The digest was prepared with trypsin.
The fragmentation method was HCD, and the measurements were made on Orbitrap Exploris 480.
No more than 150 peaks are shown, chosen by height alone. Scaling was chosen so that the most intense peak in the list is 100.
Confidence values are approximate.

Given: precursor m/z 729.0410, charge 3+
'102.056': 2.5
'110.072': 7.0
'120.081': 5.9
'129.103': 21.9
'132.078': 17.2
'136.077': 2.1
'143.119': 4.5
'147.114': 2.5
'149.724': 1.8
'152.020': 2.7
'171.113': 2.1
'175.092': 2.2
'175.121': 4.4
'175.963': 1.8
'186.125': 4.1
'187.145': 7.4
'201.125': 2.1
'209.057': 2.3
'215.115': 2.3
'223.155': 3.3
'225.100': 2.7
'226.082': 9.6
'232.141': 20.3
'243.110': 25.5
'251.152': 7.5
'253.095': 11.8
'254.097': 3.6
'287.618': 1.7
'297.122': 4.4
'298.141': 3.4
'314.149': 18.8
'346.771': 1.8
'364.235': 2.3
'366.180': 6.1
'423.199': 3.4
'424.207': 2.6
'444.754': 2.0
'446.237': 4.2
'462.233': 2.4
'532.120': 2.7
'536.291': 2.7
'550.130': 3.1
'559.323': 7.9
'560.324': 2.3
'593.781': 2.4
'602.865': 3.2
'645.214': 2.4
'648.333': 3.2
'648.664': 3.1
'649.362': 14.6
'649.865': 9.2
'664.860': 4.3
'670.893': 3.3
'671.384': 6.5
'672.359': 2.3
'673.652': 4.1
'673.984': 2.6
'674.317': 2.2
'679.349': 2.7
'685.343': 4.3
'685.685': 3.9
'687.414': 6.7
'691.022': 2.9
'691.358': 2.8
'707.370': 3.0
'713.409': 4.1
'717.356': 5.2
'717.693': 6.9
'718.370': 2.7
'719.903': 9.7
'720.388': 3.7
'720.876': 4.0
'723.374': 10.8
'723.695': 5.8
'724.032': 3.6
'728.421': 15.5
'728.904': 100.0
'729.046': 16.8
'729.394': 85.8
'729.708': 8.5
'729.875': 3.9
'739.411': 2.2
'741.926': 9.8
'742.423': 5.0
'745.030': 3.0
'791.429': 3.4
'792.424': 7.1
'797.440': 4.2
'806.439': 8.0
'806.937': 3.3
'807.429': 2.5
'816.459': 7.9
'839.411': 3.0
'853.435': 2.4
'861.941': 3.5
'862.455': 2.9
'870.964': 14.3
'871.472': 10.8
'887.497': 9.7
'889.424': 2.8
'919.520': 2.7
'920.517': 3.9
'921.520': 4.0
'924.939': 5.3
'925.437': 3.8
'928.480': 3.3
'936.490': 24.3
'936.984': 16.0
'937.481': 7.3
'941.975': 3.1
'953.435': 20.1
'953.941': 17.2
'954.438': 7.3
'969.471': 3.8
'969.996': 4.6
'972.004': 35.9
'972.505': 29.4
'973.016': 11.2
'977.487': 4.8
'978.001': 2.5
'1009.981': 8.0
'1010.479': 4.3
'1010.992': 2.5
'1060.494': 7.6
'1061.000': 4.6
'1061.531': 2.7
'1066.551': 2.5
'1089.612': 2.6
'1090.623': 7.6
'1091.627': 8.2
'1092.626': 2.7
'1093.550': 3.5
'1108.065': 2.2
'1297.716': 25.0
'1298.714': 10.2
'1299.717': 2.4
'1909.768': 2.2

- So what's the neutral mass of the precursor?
  2184.101 Da, the result of (m/z minus 1.00728) times 3.

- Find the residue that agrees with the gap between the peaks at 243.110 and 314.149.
  The peaks are 71.039 apart, matching alanine (A) with residue mass 71.037.

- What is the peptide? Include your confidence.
  * NQAMEEGKPEAIAEKIVDGR (prob. 99%)

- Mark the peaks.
  102.056 [imm E], 175.121 [y1], 186.125 [internal GK], 215.115 [a2], 225.100 [b2-H2O], 226.082 [b2-NH3], 232.141 [y2], 243.110 [b2], 297.122 [b3-NH3], 298.141 [internal PEA], 314.149 [b3], 446.237 [y4], 559.323 [y5], 560.324 [y5 isotope], 649.362 [y12++], 649.865 [y12++ isotope], 687.414 [y6], 691.022 [y19+++], 691.358 [y19+++ isotope], 713.409 [y13++], 741.926 [y14++], 742.423 [y14++ isotope], 797.440 [y15-H2O++], 806.439 [y15++], 806.937 [y15++ isotope], 816.459 [y7], 862.455 [y16-NH3++], 870.964 [y16++], 871.472 [y16++ isotope], 887.497 [y8], 936.490 [y17++], 936.984 [y17++ isotope], 937.481 [y17++ 2nd isotope], 972.004 [y18++], 972.505 [y18++ isotope], 977.487 [b18++], 1297.716 [y12], 1298.714 [y12 isotope], 1299.717 [y12 2nd isotope]
Likely also present: DHLGIKPLYWGR (2+), giving 253.095 [b2], 366.180 [b3], 423.199 [b4], 791.429 [y6], 919.520 [y7]